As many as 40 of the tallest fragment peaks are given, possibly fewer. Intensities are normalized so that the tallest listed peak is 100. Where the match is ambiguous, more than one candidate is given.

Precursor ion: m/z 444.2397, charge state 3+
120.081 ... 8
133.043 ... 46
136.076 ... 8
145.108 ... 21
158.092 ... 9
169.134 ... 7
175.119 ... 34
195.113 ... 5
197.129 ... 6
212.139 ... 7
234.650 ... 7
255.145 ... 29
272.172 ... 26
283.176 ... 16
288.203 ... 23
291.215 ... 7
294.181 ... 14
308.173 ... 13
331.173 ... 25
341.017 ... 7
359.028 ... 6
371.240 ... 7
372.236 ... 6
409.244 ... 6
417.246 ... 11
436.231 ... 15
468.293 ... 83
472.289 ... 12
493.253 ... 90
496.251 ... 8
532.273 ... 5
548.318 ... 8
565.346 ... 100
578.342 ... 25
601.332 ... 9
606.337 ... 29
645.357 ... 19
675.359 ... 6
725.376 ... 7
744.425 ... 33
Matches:
- (itraq4)-YQGLC(cam)PPVPR	99%
Modifications: an iTRAQ 4-plex tag on the N-terminus and carbamidomethylation on C5
Error: -0.9 ppm
Share of listed intensity explained: 75%
Cleavages seen: 9 of 9
Ions assigned:
175.119 → y1
272.172 → y2
371.240 → y3
468.293 → y4
234.650 → y4^2
565.346 → y5
283.176 → y5^2
725.376 → y6
308.173 → b1
436.231 → b2
493.253 → b3
606.337 → b4
158.092 → y1-NH3
255.145 → y2-NH3
548.318 → y5-NH3
578.342 → a4
169.134 → int(PV-CO)
195.113 → int(PP)
197.129 → int(PV)
294.181 → int(PPV)
133.043 → C(cam) immonium
136.076 → Y immonium
145.108 → whole tag

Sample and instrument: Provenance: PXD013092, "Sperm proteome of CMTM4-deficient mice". The origin of the sample is Mus musculus. Protein cleavage by trypsin. Acquisition was done on Q Exactive.